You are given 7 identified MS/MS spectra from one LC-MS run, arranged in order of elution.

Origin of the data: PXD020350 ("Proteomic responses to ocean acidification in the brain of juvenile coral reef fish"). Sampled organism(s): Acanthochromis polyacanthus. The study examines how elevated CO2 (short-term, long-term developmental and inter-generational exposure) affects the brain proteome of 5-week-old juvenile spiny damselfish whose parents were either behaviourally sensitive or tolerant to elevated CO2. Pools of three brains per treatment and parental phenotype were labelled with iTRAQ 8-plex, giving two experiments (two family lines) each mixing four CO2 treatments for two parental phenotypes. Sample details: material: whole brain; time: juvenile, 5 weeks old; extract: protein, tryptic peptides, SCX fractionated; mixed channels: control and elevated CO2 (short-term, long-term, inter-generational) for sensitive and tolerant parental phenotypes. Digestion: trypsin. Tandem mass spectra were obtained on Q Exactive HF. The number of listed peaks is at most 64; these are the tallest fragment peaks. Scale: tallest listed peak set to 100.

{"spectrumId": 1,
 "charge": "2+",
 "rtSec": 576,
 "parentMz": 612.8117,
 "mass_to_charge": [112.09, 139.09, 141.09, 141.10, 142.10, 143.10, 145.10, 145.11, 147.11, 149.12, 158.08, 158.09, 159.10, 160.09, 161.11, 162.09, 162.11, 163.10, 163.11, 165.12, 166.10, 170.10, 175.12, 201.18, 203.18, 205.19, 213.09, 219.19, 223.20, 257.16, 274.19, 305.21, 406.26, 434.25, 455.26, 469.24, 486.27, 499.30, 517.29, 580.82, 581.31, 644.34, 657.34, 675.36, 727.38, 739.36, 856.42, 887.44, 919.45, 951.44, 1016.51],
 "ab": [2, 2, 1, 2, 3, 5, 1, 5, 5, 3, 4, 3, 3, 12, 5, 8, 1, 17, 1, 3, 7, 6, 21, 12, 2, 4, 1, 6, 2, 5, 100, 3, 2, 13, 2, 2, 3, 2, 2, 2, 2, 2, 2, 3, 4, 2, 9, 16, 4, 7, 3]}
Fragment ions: {"y1+ +R": 175.12, "y2+ +V": 274.19, "y4+ +PD": 486.27, "y6+ +GT": 644.34, "b1+ +(+304.21)-E": 434.25, "b4+ +M(+15.99)GT": 739.36, "b6+ +PD": 951.44, "y1-NH3+": 158.09, "y2-NH3+": 257.16, "y4-NH3+": 469.24, "y7-CH4SO+": 727.38, "b2-CH4SO+": 517.29, "b4-CH4SO+": 675.36, "b6-CH4SO+": 887.44, "a1+": 406.26, "parent-CH4SO++": 580.82, "int. PD": 213.09, "R-NH3 immonium": 112.09, "intact tag": 305.21}
Rank 1: (+304.21)-EM(+15.99)GTPDVR [99%]
Modified residues: an iTRAQ 8-plex tag on the N-terminus and oxidation on M2 | Precursor mass error: -2.8 ppm | Source protein: Large ribosomal subunit protein eL31 (A0A3Q1HGK5) | Position in protein: 55-62 | Species: Acanthochromis polyacanthus

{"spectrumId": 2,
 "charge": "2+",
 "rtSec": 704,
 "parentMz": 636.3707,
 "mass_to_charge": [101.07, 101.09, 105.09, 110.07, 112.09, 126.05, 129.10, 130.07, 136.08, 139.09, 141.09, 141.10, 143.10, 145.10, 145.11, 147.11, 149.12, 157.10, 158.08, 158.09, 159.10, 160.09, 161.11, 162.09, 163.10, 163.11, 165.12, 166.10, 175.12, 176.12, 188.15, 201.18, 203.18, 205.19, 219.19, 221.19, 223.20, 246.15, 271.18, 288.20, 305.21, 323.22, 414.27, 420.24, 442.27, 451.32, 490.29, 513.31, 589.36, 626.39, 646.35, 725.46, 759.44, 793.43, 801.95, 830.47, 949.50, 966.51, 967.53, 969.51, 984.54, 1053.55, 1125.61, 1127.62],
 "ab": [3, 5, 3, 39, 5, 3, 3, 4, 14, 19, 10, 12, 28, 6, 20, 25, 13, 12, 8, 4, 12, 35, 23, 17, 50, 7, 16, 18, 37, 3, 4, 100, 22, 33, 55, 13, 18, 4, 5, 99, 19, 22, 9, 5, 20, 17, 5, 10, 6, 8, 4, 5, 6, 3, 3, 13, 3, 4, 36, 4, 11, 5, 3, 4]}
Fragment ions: {"y1+ +R": 175.12, "y2+ +I": 288.20, "y6+": 646.35, "y7+ +L": 759.44, "y8+ +A": 830.47, "b1+ +(+304.21)-H": 442.27, "b2+ +A": 513.31, "b3+ +L": 626.39, "b4+ +V": 725.46, "b7+ +GSD": 984.54, "y1-NH3+": 158.09, "y2-NH3+": 271.18, "a1+": 414.27, "H immonium": 110.07, "R-NH3 immonium": 112.09, "intact tag": 305.21}
Rank 1: (+304.21)-HALVGSDIR [99%]
Modified residues: an iTRAQ 8-plex tag on the N-terminus | Precursor mass error: -2.5 ppm

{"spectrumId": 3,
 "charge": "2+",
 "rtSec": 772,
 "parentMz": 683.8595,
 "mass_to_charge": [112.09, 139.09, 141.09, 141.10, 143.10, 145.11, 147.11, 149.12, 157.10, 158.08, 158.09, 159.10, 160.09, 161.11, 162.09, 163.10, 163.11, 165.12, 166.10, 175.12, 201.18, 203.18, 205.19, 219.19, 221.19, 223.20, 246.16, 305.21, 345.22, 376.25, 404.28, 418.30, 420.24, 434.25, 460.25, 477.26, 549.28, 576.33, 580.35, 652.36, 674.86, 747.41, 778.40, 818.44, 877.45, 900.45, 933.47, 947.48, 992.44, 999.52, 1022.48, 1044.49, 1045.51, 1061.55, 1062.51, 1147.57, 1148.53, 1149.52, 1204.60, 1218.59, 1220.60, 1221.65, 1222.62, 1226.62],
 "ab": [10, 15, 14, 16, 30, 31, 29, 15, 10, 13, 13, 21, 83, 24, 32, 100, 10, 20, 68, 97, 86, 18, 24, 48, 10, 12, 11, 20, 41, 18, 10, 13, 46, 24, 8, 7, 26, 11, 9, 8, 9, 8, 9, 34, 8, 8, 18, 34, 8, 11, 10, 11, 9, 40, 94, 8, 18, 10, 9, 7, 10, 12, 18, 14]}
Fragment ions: {"y1+ +R": 175.12, "y7+": 747.41, "y8+ +A": 818.44, "y9+ +D": 933.47, "b1+ +(+304.21)-E": 434.25, "b2+ +D": 549.28, "b5+ +AGT": 778.40, "b6+ +V": 877.45, "y1-NH3+": 158.09, "parent-H2O++": 674.86, "R-NH3 immonium": 112.09}
Rank 1: (+304.21)-EDAGTVVSER [90%]
Modified residues: an iTRAQ 8-plex tag on the N-terminus | Precursor mass error: +0.1 ppm | Source protein: KN motif and ankyrin repeat domains 4 (A0A3Q1EZI1) | Position in protein: 512-521 | Species: Acanthochromis polyacanthus
Likely co-fragmented peptide: (+304.21)-DGVTTEDAVR (2+), giving y3+ 345.22, y4+ 460.25, b3+ 576.33, y9+ 947.48

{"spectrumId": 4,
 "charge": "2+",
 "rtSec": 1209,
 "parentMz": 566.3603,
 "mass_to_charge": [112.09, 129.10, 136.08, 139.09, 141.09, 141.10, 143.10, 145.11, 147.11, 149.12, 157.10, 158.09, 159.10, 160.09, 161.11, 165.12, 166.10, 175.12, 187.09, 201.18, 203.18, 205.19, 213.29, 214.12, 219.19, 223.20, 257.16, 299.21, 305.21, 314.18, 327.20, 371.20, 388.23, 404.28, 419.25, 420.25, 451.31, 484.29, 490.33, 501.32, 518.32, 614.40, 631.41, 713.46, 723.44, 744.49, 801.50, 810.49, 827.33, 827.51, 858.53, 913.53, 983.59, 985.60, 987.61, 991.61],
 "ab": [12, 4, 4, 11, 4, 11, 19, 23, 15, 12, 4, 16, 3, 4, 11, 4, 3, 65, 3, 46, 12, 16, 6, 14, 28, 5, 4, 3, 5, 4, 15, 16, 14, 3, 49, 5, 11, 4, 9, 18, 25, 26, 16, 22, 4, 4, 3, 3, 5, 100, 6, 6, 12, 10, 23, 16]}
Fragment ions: {"y1+ +R": 175.12, "y4+ +GGV": 388.23, "y5+ +L": 501.32, "y6+ +I": 614.40, "y7+ +V": 713.46, "b1+ +(+304.21)-N": 419.25, "b2+ +V": 518.32, "b3+ +I": 631.41, "b4+ +L": 744.49, "b5+ +G": 801.50, "b6+ +G": 858.53, "y1-NH3+": 158.09, "y2-NH3+": 257.16, "y3-NH3+": 314.18, "y4-NH3+": 371.20, "y5-NH3+": 484.29, "a2+": 490.33, "int. GGV": 214.12, "int. LGGV": 327.20, "R-NH3 immonium": 112.09, "intact tag": 305.21}
Rank 1: (+304.21)-NVILGGVR [99%]
Modified residues: an iTRAQ 8-plex tag on the N-terminus | Precursor mass error: -1.6 ppm

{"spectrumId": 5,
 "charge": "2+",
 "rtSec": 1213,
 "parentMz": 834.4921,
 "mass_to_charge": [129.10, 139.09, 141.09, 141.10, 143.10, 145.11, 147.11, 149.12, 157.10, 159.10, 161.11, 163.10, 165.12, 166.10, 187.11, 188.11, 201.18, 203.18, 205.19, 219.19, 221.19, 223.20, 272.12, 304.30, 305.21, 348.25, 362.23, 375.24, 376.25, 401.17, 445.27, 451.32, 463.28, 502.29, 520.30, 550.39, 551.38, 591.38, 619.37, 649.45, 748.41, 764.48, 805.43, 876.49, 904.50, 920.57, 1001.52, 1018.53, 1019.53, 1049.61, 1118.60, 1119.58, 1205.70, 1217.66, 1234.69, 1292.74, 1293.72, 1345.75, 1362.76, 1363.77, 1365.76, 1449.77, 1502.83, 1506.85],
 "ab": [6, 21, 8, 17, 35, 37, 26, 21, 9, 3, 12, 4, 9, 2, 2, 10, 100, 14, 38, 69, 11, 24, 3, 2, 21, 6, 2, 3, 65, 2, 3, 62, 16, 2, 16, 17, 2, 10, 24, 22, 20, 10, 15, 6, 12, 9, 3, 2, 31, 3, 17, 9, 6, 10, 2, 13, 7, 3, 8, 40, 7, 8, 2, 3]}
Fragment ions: {"y1+ +K(+304.21)": 451.32, "y2+ +V": 550.39, "y3+ +V": 649.45, "y4+ +D": 764.48, "y6+ +GV": 920.57, "y7+ +E": 1049.61, "y9+ +GV": 1205.70, "y10+ +S": 1292.74, "b1+ +(+304.21)-A": 376.25, "b2+ +S": 463.28, "b3+ +G": 520.30, "b4+ +V": 619.37, "b5+ +E": 748.41, "b6+ +G": 805.43, "b7+ +V": 904.50, "b8+ +D": 1019.53, "b9+ +V": 1118.60, "b10+ +V": 1217.66, "b2-H2O+": 445.27, "b3-H2O+": 502.29, "b8-H2O+": 1001.52, "a1+": 348.25, "a4+": 591.38, "int. GVD": 272.12, "int. EGVD": 401.17, "intact tag": 305.21}
Rank 1: (+304.21)-ASGVEGVDVVK(+304.21) [99%]
Modified residues: an iTRAQ 8-plex tag on the N-terminus and an iTRAQ 8-plex tag on K11 | Precursor mass error: -1.1 ppm | Source protein: hexokinase (A0A3Q1FQF1) | Position in protein: 177-187 | Species: Acanthochromis polyacanthus

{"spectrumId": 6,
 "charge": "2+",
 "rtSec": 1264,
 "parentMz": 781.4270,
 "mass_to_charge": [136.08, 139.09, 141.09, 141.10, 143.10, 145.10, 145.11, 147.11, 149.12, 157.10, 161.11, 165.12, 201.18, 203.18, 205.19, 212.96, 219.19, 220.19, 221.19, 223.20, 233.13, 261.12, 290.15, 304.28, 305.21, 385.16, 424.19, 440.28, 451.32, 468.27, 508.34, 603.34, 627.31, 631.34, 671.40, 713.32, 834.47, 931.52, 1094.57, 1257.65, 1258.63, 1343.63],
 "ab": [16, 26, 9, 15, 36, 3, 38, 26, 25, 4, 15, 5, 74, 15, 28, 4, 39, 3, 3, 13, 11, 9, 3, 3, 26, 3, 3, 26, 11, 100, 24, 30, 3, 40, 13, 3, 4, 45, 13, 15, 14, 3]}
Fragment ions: {"y1+ +K(+304.21)": 451.32, "y2+ +G": 508.34, "y3+ +Y": 671.40, "y4+ +Y": 834.47, "y5+ +P": 931.52, "y6+ +Y": 1094.57, "b1+ +(+304.21)-Y": 468.27, "b2+ +Y": 631.34, "a1+": 440.28, "a2+": 603.34, "int. YP-CO": 233.13, "int. YP": 261.12, "Y immonium": 136.08, "intact tag": 305.21}
Rank 1: (+304.21)-YYPYYGK(+304.21) [99%]
Modified residues: an iTRAQ 8-plex tag on the N-terminus and an iTRAQ 8-plex tag on K7 | Precursor mass error: -2.8 ppm

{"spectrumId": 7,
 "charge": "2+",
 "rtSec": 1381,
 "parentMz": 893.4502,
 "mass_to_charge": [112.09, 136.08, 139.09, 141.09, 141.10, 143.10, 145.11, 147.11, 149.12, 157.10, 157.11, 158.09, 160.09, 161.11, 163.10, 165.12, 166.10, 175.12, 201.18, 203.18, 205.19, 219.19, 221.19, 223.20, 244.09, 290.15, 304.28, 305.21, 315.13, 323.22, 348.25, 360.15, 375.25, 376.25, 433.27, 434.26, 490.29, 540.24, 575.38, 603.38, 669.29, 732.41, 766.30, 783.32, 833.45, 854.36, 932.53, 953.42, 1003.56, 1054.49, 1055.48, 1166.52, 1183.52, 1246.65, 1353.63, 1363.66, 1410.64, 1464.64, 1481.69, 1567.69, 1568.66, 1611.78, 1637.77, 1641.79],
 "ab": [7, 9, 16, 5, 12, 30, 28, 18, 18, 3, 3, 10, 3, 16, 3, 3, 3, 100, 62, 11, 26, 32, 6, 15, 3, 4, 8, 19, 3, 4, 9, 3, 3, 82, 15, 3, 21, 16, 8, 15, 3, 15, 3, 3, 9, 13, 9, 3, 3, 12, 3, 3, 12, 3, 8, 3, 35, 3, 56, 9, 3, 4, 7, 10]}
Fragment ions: {"y1+ +R": 175.12, "y2+ +D": 290.15, "y4+ +YS": 540.24, "y5+ +E": 669.29, "y6+ +N": 783.32, "y7+ +A": 854.36, "y8+ +V": 953.42, "y9+ +T": 1054.49, "y10+ +E": 1183.52, "y12+ +GI": 1353.63, "y13+ +G": 1410.64, "b1+ +(+304.21)-A": 376.25, "b2+ +G": 433.27, "b3+ +G": 490.29, "b4+ +I": 603.38, "b5+ +E": 732.41, "b6+ +T": 833.45, "b7+ +V": 932.53, "b8+ +A": 1003.56, "b10+ +NE": 1246.65, "b13+ +YSD": 1611.78, "y1-H2O+": 157.11, "y1-NH3+": 158.09, "y3-NH3+": 360.15, "y6-NH3+": 766.30, "a1+": 348.25, "a4+": 575.38, "int. NE": 244.09, "R-NH3 immonium": 112.09, "Y immonium": 136.08, "intact tag": 305.21}
Rank 1: (+304.21)-AGGIETVANEYSDR [99%]
Modified residues: an iTRAQ 8-plex tag on the N-terminus | Precursor mass error: +0.6 ppm | Source protein: Heat shock protein 4b (A0A3Q1GC59) | Position in protein: 20-33 | Species: Acanthochromis polyacanthus